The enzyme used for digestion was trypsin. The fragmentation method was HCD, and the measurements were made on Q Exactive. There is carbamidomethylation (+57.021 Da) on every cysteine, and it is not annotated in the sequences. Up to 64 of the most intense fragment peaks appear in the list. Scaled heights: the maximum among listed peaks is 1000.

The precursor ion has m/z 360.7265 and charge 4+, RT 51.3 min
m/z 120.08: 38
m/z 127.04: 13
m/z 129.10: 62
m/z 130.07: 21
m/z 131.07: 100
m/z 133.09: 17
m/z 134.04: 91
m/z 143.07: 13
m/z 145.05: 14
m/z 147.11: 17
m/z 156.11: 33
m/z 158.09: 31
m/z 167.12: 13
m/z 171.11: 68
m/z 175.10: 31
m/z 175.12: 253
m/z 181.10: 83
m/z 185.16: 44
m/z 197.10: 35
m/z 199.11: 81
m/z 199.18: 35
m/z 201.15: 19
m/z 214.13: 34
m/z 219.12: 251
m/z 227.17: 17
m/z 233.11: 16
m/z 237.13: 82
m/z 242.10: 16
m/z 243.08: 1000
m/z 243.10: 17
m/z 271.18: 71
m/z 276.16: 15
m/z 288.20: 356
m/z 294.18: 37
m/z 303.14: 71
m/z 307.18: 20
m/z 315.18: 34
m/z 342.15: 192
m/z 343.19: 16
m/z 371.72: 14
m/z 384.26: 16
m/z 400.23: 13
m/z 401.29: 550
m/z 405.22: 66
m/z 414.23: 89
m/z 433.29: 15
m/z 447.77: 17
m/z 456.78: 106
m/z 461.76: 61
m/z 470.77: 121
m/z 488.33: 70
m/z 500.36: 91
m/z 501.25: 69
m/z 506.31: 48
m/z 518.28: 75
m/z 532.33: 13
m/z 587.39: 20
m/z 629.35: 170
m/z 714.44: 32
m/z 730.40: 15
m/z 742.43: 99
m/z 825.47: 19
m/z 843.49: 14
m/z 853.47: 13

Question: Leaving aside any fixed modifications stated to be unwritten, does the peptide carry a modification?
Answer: The answer is no.

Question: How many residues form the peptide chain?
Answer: 12 residues long.

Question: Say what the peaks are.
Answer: 158.09 is b3^2; 175.12 is y1; 197.10 is b2-17; 201.15 is y3^2; 214.13 is b2; 271.18 is y2-17; 288.20 is y2; 315.18 is b3; 384.26 is y3-17; 401.29 is y3; 405.22 is b7-18^2; 414.23 is b7^2; 461.76 is b8-18^2; 470.77 is b8^2; 500.36 is y4; 501.25 is b4; 629.35 is b5

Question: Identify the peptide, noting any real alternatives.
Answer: GRTWKPTLVILR
Probability: 99%

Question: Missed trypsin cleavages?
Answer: The number of missed sites is 1: after R2.